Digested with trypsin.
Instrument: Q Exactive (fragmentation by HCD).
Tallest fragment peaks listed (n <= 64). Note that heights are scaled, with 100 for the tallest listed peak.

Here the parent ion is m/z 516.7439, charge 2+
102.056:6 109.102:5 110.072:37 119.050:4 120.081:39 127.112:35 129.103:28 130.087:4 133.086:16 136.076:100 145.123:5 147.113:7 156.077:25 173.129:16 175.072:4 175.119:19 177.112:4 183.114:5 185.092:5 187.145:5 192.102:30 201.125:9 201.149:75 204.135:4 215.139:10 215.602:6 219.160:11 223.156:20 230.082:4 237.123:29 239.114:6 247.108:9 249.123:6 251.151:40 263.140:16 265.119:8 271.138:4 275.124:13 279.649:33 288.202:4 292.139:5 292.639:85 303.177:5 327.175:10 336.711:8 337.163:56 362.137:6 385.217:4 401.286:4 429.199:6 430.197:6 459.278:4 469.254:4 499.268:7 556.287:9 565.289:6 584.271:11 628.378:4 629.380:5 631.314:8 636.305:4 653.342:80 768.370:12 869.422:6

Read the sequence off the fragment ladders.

The precursor at m/z 516.7439, charge 2+, has a neutral mass of 1031.473 Da.

The y-ion series, read from the C-terminus, with a start of 19.018 (water plus a proton):
y1 175.119: +156.101 = R
y3 469.254: +294.135 = a gap consistent with F + F
y4 556.287: +87.033 = S
y5 653.342: +97.055 = P
y6 768.370: +115.028 = D
y7 869.422: +101.052 = T
Remainder from the last y ion to MH+: 163.06 = Y

The steps fix YTDPS[294.135]R, where a mass stands for residues that they leave open.

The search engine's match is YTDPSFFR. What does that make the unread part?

Gap 294.135 -> FF (294.137)
The peptide's calculated mass is 1031.471 Da.

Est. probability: 99%
Peak labels: imm. Y (136.08), y(5) (653.34), imm. F (120.08), a(2) (237.12), y(1) (175.12), y(6) (768.37), y(5)²⁺ (327.18), y(4) (556.29), b(2)-H2O (247.11), b(2) (265.12), y(7) (869.42), b(3)-H2O (362.14), y(3) (469.25)